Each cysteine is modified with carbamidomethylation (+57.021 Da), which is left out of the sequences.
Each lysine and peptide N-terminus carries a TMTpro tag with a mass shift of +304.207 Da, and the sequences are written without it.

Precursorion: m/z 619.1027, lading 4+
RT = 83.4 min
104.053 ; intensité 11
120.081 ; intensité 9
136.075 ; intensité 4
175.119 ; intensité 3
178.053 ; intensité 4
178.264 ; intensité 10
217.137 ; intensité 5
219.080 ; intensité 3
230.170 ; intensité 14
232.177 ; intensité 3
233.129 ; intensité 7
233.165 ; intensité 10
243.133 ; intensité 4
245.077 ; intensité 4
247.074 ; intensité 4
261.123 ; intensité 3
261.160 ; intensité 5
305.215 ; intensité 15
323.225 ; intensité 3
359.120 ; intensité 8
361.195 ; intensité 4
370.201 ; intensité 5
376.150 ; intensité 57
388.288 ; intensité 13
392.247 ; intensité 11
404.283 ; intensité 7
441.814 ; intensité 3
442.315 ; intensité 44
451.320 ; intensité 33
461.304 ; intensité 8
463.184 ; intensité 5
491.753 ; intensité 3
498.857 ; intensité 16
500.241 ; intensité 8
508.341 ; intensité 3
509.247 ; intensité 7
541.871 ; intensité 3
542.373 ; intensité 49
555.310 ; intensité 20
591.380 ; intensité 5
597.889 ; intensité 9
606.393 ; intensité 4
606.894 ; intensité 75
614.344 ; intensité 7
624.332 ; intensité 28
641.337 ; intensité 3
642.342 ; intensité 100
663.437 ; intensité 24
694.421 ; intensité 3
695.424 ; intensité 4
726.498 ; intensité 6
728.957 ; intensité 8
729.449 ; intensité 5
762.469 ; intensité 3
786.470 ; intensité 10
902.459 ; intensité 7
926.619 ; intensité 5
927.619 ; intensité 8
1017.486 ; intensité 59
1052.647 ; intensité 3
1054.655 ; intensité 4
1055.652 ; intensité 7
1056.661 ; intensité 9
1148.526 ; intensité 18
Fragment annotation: immonium M (104.05), immonium Y (136.08), internal-DM-CO (219.08), internal-PY-CO (233.13), internal-LE (243.13), internal-DM (247.07), internal-PY (261.12), cleaved tag (305.22), internal-PYD (376.15), b1 (392.25), y2^2 (442.32), y1 (451.32), internal-SPYD (463.18), y3^2 (498.86), y4^2 (542.37), b2 (555.31), y5-H2O^2 (597.89), y5^2 (606.89), a3 (614.34), b3-H2O (624.33), b3 (642.34), y6^2 (663.44), y7^2 (728.96), internal-ESIK (762.47), y8^2 (786.47), b5 (902.46), b6 (1017.49), b7 (1148.53)
Call: SYSPYDMLESIKK - firm, 99%
Chemical formula: C94[13C]21H184N18[15N]6O32S; Calculated mass: 2472.3756 Da; Mass error: +2.5 ppm; Matched intensity: 75%; Bonds covered: 11 of 12; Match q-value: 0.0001; Measured neutral mass: 2472.382 Da

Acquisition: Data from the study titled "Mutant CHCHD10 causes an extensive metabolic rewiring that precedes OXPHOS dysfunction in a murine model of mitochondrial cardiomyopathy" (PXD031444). Organism of origin: Mus musculus. Recorded for this sample: material: heart. Protein digestion was performed with trypsin. Fragmentation was carried out by HCD, with Orbitrap Fusion Lumos as the instrument.